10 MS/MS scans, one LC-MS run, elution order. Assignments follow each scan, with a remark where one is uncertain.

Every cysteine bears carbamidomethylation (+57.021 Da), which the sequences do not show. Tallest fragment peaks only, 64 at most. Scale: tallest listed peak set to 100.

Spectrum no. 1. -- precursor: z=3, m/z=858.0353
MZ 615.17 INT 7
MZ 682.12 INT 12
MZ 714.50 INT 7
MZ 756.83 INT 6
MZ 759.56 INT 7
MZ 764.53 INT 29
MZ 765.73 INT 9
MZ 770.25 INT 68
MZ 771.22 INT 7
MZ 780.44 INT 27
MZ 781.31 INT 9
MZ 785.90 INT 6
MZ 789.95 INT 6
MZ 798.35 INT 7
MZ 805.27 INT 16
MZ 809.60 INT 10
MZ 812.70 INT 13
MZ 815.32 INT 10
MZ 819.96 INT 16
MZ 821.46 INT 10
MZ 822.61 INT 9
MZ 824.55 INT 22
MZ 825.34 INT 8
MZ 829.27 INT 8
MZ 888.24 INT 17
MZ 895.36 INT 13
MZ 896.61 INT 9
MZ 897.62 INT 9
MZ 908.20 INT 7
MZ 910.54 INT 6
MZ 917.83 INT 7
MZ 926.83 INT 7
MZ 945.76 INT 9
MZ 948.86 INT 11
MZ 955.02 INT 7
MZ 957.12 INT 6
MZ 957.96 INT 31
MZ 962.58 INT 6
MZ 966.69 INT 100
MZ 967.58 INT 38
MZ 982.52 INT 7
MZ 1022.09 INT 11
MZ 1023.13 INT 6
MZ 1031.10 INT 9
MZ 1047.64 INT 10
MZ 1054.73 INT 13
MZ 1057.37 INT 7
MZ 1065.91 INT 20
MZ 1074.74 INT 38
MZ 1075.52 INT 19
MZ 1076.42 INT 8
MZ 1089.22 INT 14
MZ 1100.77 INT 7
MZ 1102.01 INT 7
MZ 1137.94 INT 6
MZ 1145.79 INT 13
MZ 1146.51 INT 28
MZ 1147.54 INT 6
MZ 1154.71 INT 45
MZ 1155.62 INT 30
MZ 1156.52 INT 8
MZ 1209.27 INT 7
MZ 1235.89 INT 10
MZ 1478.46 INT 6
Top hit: TYCSEPEKVDKD[Dehydrated]NEDFQESNR (50%); else TYCSEPEKVDKDNE[Dehydrated]DFQESNR (15%); else TYCSEPE[Dehydrated]KVDKDNEDFQESNR (10%); else TYCSEPEKVD[Dehydrated]KDNEDFQESNR (5%)
Positional isomers that this scan does not fully resolve.
Measured neutral mass: 2571.084 Da
Annotation, assuming the first: [(780.44, "y6"), (895.36, "y7"), (1478.46, "y12"), (917.83, "y15^2+"), (966.69, "y16^2+"), (1031.10, "y17^2+"), (1074.74, "y18^2+"), (1154.71, "y19^2+"), (770.25, "y19^3+"), (1235.89, "y20^2+"), (824.55, "y20^3+"), (1022.09, "y17-H2O^2+"), (781.31, "y6 13C")]

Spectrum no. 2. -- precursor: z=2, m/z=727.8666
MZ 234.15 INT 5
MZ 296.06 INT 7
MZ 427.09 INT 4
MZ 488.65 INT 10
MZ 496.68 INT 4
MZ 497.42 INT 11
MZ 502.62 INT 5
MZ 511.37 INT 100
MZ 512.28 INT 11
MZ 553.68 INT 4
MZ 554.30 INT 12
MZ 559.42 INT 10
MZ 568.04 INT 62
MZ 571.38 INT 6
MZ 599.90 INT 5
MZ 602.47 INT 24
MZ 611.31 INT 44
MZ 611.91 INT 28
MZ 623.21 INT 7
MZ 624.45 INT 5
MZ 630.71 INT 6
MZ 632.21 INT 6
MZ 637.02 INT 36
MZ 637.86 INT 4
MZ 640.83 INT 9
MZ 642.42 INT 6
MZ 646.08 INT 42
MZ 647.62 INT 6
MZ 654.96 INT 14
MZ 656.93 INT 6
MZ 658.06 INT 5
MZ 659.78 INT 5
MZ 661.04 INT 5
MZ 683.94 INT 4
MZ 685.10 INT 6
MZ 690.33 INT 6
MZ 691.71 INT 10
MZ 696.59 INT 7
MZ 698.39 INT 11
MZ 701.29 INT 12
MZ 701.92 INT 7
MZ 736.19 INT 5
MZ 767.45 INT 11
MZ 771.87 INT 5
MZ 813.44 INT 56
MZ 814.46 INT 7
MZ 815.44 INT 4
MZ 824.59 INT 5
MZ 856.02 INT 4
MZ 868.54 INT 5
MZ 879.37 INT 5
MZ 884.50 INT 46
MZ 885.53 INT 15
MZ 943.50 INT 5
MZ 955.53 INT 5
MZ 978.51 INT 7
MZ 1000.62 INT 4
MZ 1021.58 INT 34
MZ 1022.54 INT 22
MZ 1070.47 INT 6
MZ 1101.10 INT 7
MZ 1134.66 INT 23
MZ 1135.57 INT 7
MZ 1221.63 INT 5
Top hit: RLLEGEDAHLSSQ (99%)
Elemental formula: C60H99N19O23; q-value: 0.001; Measured neutral mass: 1453.719 Da; Specificity: one end was not made by the enzyme
Annotation: [(234.15, "y2"), (571.38, "y5"), (642.42, "y6"), (943.50, "y9"), (698.39, "b6"), (813.44, "b7"), (884.50, "b8"), (1021.58, "b9"), (511.37, "b9^2+"), (1134.66, "b10"), (568.04, "b10^2+"), (1221.63, "b11"), (611.31, "b11^2+"), (654.96, "b12^2+"), (554.30, "y5-NH3"), (640.83, "y12-H2O^2+"), (602.47, "b11-H2O^2+"), (814.46, "b7 13C"), (885.53, "b8 13C"), (1022.54, "b9 13C"), (1135.57, "b10 13C")]

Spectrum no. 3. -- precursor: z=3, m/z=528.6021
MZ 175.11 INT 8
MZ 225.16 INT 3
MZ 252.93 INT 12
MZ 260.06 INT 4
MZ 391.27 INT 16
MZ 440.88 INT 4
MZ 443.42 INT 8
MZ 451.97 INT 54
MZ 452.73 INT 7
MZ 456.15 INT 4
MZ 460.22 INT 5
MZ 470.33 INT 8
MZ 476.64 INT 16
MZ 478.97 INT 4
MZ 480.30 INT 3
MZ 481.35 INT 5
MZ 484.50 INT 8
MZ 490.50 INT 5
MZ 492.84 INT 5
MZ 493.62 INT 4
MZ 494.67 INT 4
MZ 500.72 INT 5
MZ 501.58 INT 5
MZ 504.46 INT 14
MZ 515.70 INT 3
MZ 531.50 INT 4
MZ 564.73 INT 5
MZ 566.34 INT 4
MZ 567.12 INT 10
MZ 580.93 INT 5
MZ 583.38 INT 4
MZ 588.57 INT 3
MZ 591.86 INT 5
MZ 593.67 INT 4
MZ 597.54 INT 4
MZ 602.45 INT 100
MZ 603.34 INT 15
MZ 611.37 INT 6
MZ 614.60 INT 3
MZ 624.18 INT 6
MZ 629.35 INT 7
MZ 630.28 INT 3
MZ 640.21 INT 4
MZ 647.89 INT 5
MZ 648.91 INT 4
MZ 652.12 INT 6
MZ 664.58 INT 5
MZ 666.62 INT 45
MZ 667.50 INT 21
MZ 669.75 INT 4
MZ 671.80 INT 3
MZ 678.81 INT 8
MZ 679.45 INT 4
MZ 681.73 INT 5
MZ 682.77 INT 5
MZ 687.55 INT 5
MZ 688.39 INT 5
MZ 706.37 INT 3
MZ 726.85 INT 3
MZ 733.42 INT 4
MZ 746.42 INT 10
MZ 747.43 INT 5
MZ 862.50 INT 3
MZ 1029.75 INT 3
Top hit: [Formyl]-SHKWDRELISER (65%); else S[Formyl]HKWDRELISER (20%)
Positional isomers that this scan does not fully resolve.
Measured neutral mass: 1582.784 Da
Annotation, assuming the first: [(175.11, "y1"), (391.27, "y3"), (504.46, "y4"), (746.42, "y6"), (451.97, "y7^2+"), (602.45, "y9^2+"), (666.62, "y10^2+"), (567.12, "b4"), (484.50, "b7^2+"), (225.16, "a2"), (252.93, "b2 or y4^2+"), (747.43, "y6 13C")]

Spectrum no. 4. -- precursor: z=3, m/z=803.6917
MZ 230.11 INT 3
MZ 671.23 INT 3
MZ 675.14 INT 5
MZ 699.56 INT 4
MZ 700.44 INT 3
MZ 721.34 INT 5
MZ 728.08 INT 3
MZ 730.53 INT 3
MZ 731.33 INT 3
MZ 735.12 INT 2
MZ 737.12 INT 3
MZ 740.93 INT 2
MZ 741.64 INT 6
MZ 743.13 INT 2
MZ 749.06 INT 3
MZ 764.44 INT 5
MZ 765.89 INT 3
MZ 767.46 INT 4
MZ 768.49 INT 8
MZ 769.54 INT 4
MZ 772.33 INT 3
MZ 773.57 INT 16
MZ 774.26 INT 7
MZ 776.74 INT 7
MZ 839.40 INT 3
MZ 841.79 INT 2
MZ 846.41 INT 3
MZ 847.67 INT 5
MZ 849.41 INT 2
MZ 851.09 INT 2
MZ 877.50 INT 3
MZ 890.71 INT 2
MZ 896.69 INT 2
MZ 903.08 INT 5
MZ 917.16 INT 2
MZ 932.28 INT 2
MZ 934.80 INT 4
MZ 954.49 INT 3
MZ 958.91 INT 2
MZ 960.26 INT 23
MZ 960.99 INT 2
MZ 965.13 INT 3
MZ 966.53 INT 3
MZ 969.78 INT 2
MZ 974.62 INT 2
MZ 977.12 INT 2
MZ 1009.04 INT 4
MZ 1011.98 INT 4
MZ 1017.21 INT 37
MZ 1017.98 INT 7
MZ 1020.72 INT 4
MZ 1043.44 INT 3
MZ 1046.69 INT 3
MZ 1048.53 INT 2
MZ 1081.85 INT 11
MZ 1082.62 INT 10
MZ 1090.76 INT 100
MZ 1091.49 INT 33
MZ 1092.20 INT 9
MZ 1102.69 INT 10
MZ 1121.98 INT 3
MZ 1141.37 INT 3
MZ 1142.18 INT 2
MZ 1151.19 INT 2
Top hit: TQFNNN[Deamidated]EYSQDLDAYNTKDK (40%); else TQFNN[Deamidated]NEYSQDLDAYNTKDK (15%)
Positional isomers that this scan does not fully resolve.
Measured neutral mass: 2408.053 Da
Annotation, assuming the first: [(768.49, "y6"), (839.40, "y7"), (954.49, "y8"), (699.56, "y12^2+"), (1017.21, "y17^2+"), (1090.76, "y18^2+"), (230.11, "b2"), (849.41, "b7"), (960.26, "y16^2+ or b16^2+"), (1081.85, "y18-H2O^2+ or y18-NH3^2+"), (769.54, "y6 13C")]

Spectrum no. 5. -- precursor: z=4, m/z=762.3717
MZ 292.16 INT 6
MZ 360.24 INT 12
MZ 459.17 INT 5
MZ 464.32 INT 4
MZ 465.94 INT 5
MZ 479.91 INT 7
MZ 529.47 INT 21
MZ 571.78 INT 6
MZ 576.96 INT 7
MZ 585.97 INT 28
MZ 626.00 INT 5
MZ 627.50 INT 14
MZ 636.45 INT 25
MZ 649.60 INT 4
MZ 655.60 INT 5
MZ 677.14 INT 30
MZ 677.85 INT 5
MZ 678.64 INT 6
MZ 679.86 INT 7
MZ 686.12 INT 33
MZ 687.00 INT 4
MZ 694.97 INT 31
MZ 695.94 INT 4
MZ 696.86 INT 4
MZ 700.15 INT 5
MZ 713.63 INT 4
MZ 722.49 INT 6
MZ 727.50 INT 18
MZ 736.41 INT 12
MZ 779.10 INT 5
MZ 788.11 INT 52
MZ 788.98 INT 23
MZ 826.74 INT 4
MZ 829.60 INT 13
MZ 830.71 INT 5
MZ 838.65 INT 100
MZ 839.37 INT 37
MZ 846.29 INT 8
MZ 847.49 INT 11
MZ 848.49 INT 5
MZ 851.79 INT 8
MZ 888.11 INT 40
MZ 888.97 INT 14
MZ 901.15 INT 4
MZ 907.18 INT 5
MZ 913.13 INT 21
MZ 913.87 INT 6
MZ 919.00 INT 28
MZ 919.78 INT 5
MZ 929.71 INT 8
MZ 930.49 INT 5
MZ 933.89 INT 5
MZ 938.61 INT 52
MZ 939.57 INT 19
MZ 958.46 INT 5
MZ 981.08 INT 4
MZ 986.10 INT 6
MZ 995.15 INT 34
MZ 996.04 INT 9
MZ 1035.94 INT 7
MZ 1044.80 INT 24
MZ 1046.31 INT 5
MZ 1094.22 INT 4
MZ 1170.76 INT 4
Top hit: YKAEEHTVVLTVTGEPCHFPFQYHR as its M+1 isotope (90%)
Elemental formula: C139H201N37O39S; Measured neutral mass: 3045.458 Da (M+1 peak)
Annotation: [(847.49, "y6"), (694.97, "y10^2+"), (788.11, "y12^2+"), (838.65, "y13^2+"), (888.11, "y14^2+"), (938.61, "y15^2+"), (995.15, "y16^2+"), (1044.80, "y17^2+"), (1094.22, "y18^2+"), (919.00, "y23^3+"), (292.16, "b2"), (958.46, "b8"), (529.47, "b9^2+"), (1170.76, "b10"), (636.45, "b11^2+"), (686.12, "b12^2+"), (736.41, "b13^2+"), (627.50, "b11-H2O^2+"), (677.14, "b12-H2O^2+"), (727.50, "b13-H2O^2+"), (585.97, "b10^2+ or b16^3+"), (829.60, "b15^2+ or y13-H2O^2+"), (848.49, "y6 13C")]

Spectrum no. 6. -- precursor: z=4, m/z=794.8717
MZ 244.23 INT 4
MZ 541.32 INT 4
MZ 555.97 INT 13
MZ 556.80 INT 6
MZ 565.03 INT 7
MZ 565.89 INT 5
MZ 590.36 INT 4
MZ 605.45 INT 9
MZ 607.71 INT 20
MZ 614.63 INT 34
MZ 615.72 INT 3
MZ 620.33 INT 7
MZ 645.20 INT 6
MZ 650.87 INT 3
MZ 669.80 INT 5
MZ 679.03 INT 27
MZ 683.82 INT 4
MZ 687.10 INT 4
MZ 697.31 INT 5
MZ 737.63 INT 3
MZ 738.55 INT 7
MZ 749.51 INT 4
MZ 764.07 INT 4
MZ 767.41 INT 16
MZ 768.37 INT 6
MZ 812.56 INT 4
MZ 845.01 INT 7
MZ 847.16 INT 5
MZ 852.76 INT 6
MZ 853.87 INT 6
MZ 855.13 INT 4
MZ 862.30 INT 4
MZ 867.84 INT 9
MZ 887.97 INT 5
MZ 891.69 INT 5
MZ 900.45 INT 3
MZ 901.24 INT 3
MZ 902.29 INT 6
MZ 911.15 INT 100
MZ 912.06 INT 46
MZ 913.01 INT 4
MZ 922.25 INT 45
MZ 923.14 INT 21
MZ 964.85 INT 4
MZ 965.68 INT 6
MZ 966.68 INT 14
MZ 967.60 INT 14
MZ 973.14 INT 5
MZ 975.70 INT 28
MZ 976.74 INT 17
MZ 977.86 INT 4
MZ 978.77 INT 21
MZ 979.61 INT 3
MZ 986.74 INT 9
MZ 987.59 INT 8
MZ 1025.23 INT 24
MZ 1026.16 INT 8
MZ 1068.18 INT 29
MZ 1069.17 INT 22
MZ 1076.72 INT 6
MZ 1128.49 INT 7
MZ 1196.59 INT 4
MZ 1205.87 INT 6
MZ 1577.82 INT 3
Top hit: HQPQEFPTYVEPTN[Deamidated]DEICEAFRKDPK (20%); else HQPQEFPTYVEPTNDEICEAFR[Deamidated]KDPK (15%)
Positional isomers that this scan does not fully resolve.
Measured neutral mass: 3175.458 Da
Annotation, assuming the first: [(911.15, "y15^2+"), (607.71, "y15^3+"), (975.70, "y16^2+"), (1025.23, "y17^2+"), (683.82, "y17^3+"), (1205.87, "y20^2+"), (620.33, "b5"), (767.41, "b6"), (1128.49, "b9"), (614.63, "b10^2+"), (679.03, "b11^2+"), (978.77, "b24^3+"), (966.68, "y16-H2O^2+"), (1196.59, "y20-H2O^2+"), (555.97, "b9-H2O^2+"), (605.45, "b10-H2O^2+"), (768.37, "b6 13C")]

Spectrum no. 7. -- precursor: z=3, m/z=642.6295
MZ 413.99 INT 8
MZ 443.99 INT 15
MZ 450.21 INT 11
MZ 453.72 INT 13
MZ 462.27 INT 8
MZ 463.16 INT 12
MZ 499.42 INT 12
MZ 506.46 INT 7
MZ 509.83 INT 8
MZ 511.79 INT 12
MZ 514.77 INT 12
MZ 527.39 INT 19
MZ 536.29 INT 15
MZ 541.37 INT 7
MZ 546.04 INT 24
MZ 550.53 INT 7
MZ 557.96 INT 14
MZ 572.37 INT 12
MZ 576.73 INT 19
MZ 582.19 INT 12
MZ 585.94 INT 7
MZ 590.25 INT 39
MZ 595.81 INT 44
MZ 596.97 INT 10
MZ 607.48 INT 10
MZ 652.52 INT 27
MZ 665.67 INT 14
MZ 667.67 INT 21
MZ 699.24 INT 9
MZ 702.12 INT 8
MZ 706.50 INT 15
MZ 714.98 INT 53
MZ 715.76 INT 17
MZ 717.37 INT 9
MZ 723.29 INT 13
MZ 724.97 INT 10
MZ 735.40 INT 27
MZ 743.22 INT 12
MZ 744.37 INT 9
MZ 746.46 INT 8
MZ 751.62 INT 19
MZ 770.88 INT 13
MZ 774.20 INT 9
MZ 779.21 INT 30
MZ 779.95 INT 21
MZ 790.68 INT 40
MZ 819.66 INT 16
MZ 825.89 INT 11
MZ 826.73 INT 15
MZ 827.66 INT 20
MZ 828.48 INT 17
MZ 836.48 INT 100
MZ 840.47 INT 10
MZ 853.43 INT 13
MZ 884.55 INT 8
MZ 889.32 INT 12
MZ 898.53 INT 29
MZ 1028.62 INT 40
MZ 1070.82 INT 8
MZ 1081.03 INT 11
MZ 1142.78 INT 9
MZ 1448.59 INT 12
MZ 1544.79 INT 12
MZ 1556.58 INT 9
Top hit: [Formyl]-ILNEMRDQYEQMAEK (80%)
Measured neutral mass: 1924.867 Da
Annotation: [(735.40, "y6"), (898.53, "y7"), (714.98, "y11^2+"), (779.21, "y12^2+"), (836.48, "y13^2+"), (595.81, "y14^3+"), (1028.62, "b8"), (514.77, "b8^2+"), (1448.59, "b11"), (724.97, "b11^2+"), (790.68, "b12^2+"), (825.89, "b13^2+"), (717.37, "y6-H2O")]

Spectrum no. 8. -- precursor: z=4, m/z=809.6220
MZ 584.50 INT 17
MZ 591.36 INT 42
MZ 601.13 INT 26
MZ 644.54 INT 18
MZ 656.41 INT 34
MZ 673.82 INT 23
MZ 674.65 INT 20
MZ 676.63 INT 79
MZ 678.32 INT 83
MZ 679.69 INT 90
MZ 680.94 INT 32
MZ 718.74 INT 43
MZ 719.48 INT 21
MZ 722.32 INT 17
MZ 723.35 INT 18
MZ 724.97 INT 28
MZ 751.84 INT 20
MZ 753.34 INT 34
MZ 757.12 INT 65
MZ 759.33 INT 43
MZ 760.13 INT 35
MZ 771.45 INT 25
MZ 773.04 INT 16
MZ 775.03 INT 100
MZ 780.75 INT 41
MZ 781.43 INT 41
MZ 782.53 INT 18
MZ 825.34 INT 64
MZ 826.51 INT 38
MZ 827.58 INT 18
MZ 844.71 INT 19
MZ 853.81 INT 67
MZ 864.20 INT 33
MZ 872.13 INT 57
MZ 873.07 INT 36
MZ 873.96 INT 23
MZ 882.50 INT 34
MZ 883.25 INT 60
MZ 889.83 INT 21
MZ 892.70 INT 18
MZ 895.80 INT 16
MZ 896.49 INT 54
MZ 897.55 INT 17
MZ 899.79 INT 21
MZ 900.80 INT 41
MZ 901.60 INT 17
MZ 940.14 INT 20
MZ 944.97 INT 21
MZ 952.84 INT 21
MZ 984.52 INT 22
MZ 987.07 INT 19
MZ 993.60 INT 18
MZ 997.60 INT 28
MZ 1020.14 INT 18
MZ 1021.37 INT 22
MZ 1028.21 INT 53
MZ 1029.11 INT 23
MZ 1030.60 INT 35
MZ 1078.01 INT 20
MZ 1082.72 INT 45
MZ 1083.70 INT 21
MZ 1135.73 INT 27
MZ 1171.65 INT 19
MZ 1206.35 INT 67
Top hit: no confident match
Measured neutral mass: 3234.459 Da

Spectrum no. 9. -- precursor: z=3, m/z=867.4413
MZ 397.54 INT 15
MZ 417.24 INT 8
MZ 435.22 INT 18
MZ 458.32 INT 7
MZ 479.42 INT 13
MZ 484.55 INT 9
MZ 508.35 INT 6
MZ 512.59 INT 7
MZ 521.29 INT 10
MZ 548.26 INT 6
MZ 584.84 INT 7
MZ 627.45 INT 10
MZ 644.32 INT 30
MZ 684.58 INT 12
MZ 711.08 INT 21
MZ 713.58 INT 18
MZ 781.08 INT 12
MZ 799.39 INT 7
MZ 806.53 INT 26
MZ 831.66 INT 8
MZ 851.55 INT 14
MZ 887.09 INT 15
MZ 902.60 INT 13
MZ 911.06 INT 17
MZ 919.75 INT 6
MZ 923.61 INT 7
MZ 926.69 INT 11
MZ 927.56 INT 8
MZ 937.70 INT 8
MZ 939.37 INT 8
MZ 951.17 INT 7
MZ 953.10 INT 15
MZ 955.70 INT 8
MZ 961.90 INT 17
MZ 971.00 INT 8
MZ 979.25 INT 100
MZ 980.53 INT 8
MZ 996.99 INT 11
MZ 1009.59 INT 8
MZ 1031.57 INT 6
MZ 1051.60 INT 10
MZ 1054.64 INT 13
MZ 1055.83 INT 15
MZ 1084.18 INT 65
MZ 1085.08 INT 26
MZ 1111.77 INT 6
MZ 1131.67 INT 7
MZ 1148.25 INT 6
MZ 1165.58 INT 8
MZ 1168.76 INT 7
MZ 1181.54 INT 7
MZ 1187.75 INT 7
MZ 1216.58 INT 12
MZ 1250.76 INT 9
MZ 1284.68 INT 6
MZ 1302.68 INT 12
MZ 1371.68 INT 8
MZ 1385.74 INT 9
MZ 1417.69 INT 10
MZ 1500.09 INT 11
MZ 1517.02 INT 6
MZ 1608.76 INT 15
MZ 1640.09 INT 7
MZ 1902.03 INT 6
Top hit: unidentified
Measured neutral mass: 2599.302 Da

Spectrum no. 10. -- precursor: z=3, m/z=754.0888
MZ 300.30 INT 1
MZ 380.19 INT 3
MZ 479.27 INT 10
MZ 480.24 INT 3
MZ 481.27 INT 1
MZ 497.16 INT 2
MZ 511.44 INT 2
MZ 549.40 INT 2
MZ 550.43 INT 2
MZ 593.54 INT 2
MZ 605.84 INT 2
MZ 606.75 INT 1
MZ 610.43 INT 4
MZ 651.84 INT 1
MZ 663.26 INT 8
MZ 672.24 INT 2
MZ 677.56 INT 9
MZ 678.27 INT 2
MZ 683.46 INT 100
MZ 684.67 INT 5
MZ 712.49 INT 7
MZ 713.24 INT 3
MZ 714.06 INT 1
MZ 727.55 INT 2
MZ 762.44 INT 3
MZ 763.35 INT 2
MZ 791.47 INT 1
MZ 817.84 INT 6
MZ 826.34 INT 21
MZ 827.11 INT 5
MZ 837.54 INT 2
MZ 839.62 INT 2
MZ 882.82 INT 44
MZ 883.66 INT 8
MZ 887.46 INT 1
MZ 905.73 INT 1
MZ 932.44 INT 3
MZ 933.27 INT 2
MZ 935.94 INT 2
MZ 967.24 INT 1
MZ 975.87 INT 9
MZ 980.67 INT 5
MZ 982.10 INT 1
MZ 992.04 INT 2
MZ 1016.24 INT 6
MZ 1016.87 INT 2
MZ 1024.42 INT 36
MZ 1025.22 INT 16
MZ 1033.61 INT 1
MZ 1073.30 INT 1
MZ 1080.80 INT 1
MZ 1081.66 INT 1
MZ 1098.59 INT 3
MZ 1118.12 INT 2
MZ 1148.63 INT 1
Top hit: [Formyl]-GQPSVLQVVNLPIVERPVCK (85%)
Elemental formula: C100H170N28O29S; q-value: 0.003; Measured neutral mass: 2259.245 Da
Annotation: [(549.40, "y9^2+"), (663.26, "y11^2+"), (712.49, "y12^2+"), (826.34, "y14^2+"), (882.82, "y15^2+"), (975.87, "y17^2+"), (1024.42, "y18^2+"), (683.46, "y18^3+"), (497.16, "b5"), (610.43, "b6"), (380.19, "b4-H2O"), (479.27, "b5-H2O")]

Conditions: The sample originates from Homo sapiens. Sample details: material: blood plasma, immunodepleted of 14 abundant proteins. The digest was prepared with trypsin. Instrument = LTQ Orbitrap Elite; fragmentation = CID. Fragment tolerance: 0.5 m/z.